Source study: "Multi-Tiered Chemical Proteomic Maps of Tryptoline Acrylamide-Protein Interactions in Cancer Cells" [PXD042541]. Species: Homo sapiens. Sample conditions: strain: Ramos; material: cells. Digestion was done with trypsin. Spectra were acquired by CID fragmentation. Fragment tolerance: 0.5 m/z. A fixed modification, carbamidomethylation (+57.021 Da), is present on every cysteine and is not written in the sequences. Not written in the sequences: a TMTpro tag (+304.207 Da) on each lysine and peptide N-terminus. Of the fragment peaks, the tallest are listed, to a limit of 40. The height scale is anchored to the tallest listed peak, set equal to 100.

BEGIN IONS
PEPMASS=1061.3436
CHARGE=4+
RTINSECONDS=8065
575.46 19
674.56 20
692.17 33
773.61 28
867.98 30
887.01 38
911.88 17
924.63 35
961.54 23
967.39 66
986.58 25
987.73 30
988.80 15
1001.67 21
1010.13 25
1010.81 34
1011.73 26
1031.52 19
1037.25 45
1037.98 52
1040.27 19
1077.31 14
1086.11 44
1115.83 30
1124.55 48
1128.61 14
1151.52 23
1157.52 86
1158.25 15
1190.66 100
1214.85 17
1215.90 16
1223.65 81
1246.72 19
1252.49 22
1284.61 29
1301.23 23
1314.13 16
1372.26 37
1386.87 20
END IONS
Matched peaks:
y5 575.46
y6 674.56
y7 773.61
b17 3+ 924.63
a3 986.58
y9 987.73
y9 isotope 988.80
b19 3+ 1010.13
y11 1214.85
y11 isotope 1215.90
b15 2+ 1301.23
Putative peptide: KYNKPSETVIPESVDGLQENLDVVVSLAER selected as M+1 [75%]; else KYN[Deamidated]KPSETVIPESVDGLQENLDVVVSLAER [10%]
Protein: Cell division cycle protein 16 homolog (CDC16, Q13042)
Residues: 211-240
Species: Homo sapiens
Precursor neutral mass: 4241.345 Da (M+1 peak)